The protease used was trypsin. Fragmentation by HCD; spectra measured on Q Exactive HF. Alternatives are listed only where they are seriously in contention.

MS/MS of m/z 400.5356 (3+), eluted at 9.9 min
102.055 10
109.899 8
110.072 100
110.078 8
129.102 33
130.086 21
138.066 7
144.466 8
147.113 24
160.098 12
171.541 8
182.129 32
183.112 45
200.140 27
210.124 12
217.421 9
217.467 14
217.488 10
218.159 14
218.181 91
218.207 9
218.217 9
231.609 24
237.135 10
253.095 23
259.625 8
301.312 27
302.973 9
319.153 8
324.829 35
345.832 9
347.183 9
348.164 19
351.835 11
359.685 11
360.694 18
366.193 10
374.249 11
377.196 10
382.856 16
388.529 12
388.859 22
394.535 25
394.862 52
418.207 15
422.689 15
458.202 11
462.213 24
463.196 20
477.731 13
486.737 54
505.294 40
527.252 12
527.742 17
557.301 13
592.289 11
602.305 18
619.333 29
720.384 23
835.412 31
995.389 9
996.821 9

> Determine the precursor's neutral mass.
1198.585 Da = 3 × (m/z − 1.00728).

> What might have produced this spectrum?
{"QVHDTNMRAK": "99%"}

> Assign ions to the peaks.
110.072 (immonium H) | 129.102 (y1-H2O) | 130.086 (y1-NH3) | 147.113 (y1) | 200.140 (a2) | 210.124 (b2-H2O) | 231.609 (b4-H2O++) | 237.135 (internal VH) | 253.095 (internal HD) | 324.829 (y8+++) | 347.183 (b3-H2O) | 348.164 (b6++) | 360.694 (y6++) | 374.249 (y3) | 394.535 (prec-H2O+++) | 394.862 (prec-NH3+++) | 418.207 (y7++) | 462.213 (b4-H2O) | 463.196 (b4-NH3) | 477.731 (y8-H2O++) | 486.737 (y8++) | 505.294 (y4) | 527.252 (b9++) | 602.305 (y5-NH3) | 619.333 (y5) | 720.384 (y6) | 835.412 (y7)